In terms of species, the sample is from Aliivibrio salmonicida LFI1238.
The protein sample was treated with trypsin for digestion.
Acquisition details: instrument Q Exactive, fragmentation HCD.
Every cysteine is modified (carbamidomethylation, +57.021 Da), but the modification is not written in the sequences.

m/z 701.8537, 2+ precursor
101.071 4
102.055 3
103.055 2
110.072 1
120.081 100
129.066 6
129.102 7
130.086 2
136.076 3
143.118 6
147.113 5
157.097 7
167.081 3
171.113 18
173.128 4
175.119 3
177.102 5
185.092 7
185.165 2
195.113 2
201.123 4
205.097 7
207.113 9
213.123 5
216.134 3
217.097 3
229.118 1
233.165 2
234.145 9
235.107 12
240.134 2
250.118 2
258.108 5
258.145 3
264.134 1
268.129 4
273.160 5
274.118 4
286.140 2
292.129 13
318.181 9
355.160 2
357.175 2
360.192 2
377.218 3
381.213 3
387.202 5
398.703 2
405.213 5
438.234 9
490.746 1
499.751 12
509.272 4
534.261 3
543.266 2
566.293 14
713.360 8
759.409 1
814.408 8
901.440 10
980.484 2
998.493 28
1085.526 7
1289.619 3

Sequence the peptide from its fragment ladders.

Given a precursor m/z of 701.8537 and a charge of 2+, the neutral mass equals 1401.693 Da.

y ladder as read from the C-terminus, with water plus a proton (19.018) as the base:
y1 147.113: +128.095 = K
y2 234.145: +87.032 = S
y3 381.213: +147.068 = F
y4 438.234: +57.021 = G
y5 509.272: +71.038 = A
y6 566.293: +57.021 = G
y7 713.360: +147.067 = F
y8 814.408: +101.048 = T
y9 901.440: +87.032 = S
y10 998.493: +97.053 = P
y11 1085.526: +87.033 = S
y13 1289.619: +204.093 = possibly F + G (order not shown)
End of the y ladder to MH+: 113.08 = L/I

Stepping through the b ions from the N-terminus, beginning from a proton (1.007):
b2 171.113: +170.106 = possibly A + V, or G + L/I (order not shown)
b3 318.181: +147.068 = F
b4 405.213: +87.032 = S

Given the precursor mass, the b ion at 171.113 and the y ion at 1289.619 break bonds that are 57.02 apart: G

The peptide assignment is IGFSPSTFGAGFSK, for which the calculated mass is 1401.693 Da. The steps do not tell L from I, so the letters chosen there are not shown by the ladders.

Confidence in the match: very strong, 99%
Assigned peaks:
- internal-GA-CO, 101.071
- immonium F, 120.081
- internal-GA, 129.066
- y1-H2O, 129.102
- y1-NH3, 130.086
- a2, 143.118
- y1, 147.113
- internal-SP-CO, 157.097
- internal-SP-H2O, 167.081
- b2, 171.113
- internal-GF-CO, 177.102
- internal-SP, 185.092
- internal-GF, 205.097
- internal-FS-CO, 207.113
- y2-H2O, 216.134
- internal-FS-H2O, 217.097
- y2, 234.145
- internal-FS, 235.107
- internal-PST-H2O, 268.129
- internal-GFS-H2O, 274.118
- internal-PST, 286.140
- internal-GFS, 292.129
- b3, 318.181
- a4, 377.218
- y3, 381.213
- b4-H2O, 387.202
- y8-H2O 2+, 398.703
- b4, 405.213
- y4, 438.234
- y10-H2O 2+, 490.746
- y10 2+, 499.751
- y5, 509.272
- y11-H2O 2+, 534.261
- y11 2+, 543.266
- y6, 566.293
- y7, 713.360
- y8, 814.408
- y9, 901.440
- y10-H2O, 980.484
- y10, 998.493
- y11, 1085.526
- y13, 1289.619